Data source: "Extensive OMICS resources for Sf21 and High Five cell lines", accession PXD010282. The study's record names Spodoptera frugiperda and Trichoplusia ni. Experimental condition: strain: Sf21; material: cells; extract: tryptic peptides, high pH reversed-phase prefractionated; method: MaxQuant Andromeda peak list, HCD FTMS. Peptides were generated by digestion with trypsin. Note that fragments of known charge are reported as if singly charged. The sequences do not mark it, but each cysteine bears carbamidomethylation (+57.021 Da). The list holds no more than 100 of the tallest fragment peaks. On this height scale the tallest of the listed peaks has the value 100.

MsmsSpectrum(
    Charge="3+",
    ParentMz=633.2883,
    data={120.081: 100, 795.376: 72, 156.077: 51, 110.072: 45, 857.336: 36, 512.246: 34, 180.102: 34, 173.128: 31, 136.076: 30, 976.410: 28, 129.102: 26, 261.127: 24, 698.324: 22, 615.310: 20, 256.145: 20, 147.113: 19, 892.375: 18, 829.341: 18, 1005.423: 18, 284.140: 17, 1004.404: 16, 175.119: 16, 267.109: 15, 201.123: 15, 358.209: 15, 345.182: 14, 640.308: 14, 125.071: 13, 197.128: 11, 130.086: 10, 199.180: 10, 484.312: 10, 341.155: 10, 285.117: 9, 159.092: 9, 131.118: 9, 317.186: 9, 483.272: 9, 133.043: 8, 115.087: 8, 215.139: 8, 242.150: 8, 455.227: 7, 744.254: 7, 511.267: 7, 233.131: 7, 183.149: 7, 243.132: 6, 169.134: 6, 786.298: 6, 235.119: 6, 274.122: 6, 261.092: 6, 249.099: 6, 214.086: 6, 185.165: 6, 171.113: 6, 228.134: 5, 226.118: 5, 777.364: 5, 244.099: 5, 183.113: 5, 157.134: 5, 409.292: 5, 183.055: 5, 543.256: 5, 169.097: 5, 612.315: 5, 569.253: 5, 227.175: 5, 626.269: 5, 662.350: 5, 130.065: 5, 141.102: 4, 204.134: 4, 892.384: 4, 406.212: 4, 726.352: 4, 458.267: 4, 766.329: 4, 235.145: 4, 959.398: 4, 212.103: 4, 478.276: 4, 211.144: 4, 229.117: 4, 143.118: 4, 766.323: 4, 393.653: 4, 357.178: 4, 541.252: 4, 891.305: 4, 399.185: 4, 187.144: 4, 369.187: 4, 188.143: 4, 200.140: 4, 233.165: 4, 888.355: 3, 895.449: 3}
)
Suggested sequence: LCASHGCAFVPWGGLEH (confidence 0.99)
Modified residues: only the fixed ones; Elemental formula: C84H120N24O23S2; Calculated monoisotopic mass: 1896.8400 Da; Cleavages seen: 12 of 16; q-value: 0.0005; Measured neutral mass: 1896.843 Da; Specificity: one end was not made by the enzyme; Stretches of unproven order: L1-C2, A3-H5, G14-L15
Peak identities: 110.07 immonium H; 120.08 immonium F; 133.04 immonium C(cam); 156.08 y1; 159.09 immonium W; 228.13 GGL internal; 267.11 y2-H2O; 274.12 b2; 285.12 y2; 357.18 GGLE internal; 393.65 b7^2; 455.23 y4; 511.27 PWGGL internal; 512.25 y5; 541.25 a5; 569.25 b5; 626.27 b6; 640.31 PWGGLE internal; 698.32 y6; 786.30 b7; 795.38 y7; 829.34 a8; 857.34 b8; 976.41 a9; 1004.40 b9